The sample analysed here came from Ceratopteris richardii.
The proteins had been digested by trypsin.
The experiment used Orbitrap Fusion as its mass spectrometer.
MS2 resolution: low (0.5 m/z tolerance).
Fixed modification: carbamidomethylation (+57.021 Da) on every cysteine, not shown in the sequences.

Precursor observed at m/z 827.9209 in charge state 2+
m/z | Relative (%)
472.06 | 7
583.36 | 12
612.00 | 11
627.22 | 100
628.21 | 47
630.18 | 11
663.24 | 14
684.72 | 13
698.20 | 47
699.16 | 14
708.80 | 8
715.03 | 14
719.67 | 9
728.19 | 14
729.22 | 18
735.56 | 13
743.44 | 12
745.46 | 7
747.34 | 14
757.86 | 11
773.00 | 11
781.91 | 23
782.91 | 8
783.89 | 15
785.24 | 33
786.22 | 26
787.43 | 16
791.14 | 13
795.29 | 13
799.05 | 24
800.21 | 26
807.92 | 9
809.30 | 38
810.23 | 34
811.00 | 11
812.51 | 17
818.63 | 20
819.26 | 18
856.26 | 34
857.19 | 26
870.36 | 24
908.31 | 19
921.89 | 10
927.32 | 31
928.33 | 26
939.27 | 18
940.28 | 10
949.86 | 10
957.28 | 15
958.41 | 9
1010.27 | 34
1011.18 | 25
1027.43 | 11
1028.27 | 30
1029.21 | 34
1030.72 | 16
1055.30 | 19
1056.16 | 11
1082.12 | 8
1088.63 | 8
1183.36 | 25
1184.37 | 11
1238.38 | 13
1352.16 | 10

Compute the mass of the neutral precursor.
1653.827 Da; that is (m/z − 1.00728) times 2.

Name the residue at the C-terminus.
R (arginine).

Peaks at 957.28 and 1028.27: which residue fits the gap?
Measured gap 70.99 versus residue mass 71.04: a match to alanine (A).

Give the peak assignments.
y5: 627.22
y6: 698.20
y7: 785.24
y8: 856.26
y9: 927.32
y10: 1055.30
y11: 1183.36
y13^2: 663.24
b5: 472.06
b7: 728.19
b10: 957.28
b11: 1028.27
b13: 1238.38
b10-H2O: 939.27
b11-H2O: 1010.27
precursor-H2O^2: 818.63
y5+i: 628.21
y6+i: 699.16
b10-H2O+i: 940.28
b10+i: 958.41
b11-H2O+i: 1011.18
y10+i: 1056.16
y11+i: 1184.37

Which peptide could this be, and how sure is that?
AEEAAQQAASAPLIER (near certain, 99%)

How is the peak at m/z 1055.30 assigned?
The peak at m/z 1055.30 comes from y10, that is, the last 10 residues (QAASAPLIER), charge 1+.

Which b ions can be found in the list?
b5, b7, b10, b11 and b13.